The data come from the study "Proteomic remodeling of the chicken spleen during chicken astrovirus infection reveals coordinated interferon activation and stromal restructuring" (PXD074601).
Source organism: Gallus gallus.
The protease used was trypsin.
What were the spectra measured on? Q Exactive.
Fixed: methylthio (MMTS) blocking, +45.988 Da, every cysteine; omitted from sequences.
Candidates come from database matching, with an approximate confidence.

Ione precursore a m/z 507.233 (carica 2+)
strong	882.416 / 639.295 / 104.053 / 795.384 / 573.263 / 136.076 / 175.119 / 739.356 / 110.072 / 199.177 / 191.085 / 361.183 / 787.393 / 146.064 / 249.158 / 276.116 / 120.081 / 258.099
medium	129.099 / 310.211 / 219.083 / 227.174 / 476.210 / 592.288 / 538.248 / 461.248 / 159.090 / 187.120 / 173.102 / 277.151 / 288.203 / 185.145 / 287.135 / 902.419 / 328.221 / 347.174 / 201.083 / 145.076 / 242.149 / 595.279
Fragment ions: 175.12 y1, 288.20 y2, 538.25 y4, 639.30 y5, 795.38 y7, 882.42 y8, 219.08 b2, 191.09 a2, 104.05 immonium M
Peptide candidates:
- MSGVTTCLR (high)
PTMs: only the fixed ones | Neutral mass: 1012.451 Da